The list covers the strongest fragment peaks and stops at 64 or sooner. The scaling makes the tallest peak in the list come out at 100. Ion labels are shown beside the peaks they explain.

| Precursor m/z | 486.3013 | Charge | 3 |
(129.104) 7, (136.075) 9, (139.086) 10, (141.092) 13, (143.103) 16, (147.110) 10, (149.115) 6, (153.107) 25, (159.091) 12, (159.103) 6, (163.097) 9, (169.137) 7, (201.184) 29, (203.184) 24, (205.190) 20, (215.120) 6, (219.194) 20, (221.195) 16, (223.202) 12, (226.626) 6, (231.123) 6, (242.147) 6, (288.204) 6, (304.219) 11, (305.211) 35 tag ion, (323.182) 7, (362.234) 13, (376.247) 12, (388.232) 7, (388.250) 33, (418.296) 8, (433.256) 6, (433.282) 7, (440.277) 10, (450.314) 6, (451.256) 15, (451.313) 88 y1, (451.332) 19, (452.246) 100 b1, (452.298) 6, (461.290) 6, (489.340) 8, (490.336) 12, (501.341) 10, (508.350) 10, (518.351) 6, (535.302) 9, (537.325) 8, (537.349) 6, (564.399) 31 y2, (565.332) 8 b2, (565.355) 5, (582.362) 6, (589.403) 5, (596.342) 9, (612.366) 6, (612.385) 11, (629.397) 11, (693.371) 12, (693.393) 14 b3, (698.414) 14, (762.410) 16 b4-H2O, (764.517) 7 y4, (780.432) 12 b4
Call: [+304.2054]-M[+15.9949]LQSLIK[+304.2054] (prob. 99%)
Mods: an iTRAQ 8-plex tag on the N-terminus, oxidation on M1 and an iTRAQ 8-plex tag on K7; Chemical formula: C51[13C]14H117N15[15N]2O17S; Calculated monoisotopic mass: 1455.8944 Da; Precursor error: -8.5 ppm; Intensity explained: 34%; Bond coverage: 6 of 6; From protein: ATP synthase membrane subunit 6.8PL (ATP5MJ, A0ABI7X8G5); Location: 21-27; Organism: Felis catus; Order not shown by the fragments: none

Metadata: The sample was obtained from Felis catus. Experimental condition: time: 7 days post-infection. The peptides come from proteins digested with trypsin. Run on TripleTOF 5600.